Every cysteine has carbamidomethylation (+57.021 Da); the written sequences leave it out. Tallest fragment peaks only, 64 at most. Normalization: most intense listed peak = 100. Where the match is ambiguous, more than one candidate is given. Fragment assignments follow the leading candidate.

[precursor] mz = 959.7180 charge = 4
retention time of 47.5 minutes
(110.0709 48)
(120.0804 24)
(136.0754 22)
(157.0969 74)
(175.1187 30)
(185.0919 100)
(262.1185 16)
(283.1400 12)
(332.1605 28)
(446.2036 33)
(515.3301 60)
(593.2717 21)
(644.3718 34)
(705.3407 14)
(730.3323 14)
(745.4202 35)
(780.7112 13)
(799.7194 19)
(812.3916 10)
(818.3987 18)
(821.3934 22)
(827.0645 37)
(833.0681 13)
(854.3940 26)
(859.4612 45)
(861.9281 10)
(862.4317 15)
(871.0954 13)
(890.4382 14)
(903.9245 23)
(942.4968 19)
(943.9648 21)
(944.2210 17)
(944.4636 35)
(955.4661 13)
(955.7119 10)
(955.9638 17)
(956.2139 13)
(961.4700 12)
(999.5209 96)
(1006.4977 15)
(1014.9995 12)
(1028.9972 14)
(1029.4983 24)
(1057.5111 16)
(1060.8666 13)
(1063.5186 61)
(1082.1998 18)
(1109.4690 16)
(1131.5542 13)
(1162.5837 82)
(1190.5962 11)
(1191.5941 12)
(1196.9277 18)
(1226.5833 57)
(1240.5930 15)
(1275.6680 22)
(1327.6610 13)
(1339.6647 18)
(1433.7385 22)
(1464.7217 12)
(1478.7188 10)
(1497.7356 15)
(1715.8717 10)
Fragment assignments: y1 +R = 175.1187, y5 = 515.3301, y6 +E = 644.3718, y7 +T = 745.4202, y8 +N = 859.4612, y9 +M(+15.99) = 1006.4977, y10 +G = 1063.5186, y11 +Y = 1226.5833, y12 +L = 1339.6647, y14 +GT = 1497.7356, y16²⁺ +PQ = 861.9281, y17²⁺ +G = 890.4382, b2 +(+26.02)-SA = 185.0919, b3 +F = 332.1605, b4 +N = 446.2036, b5 +F = 593.2717, b6 +H = 730.3323, b9 +TYD = 1109.4690, b14²⁺ = 854.3940, b15²⁺ +V = 903.9245, b17²⁺ +LH = 1028.9972, b18²⁺ +G = 1057.5111, b18³⁺ = 705.3407, b22³⁺ = 833.0681, y9-CH4SO = 942.4968, y10-CH4SO = 999.5209, y11-CH4SO = 1162.5837, y12-CH4SO = 1275.6680, y14-CH4SO = 1433.7385, y17-CH4SO = 1715.8717, b22-NH3²⁺ = 1240.5930, a2 = 157.0969, parent-NH3⁴⁺ = 955.4661, int(FN) = 262.1185, int(GPQ) = 283.1400, immonium H = 110.0709, immonium F = 120.0804, immonium Y = 136.0754, y16²⁺ 13C = 862.4317, parent-NH3⁴⁺ 13C = 955.7119, parent-NH3⁴⁺ 13C2 = 955.9638, parent-NH3⁴⁺ 13C3 = 956.2139, b17²⁺ 13C = 1029.4983
Candidates, best first:
- (+26.02)-SAFNFHTYDIDRVDVLHGPQGTLYGM(+15.99)NTEGGLIR, fairly high, 85%
PTMs: an acetaldehyde adduct on the N-terminus and oxidation on M26; Precursor error: +0.1 ppm; Matched intensity: 78%; Cleavages seen: 20 of 33; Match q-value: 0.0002; Residues whose order the peaks leave open: S1-A2, T7-D9, I10-D14, L16-H17, P19-Q20, G21-T22, G30-I33

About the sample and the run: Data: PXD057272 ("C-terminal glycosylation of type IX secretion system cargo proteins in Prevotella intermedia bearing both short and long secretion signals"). The biological material was derived from Prevotella intermedia ATCC 25611 = DSM 20706. Recorded for this sample: strain: ATCC 25611; medium: brain-heart infusion and tryptic soy broth with hemin, vitamin K and cysteine; time: 24 h growth. The protease used was trypsin. Acquired on Orbitrap Fusion Lumos.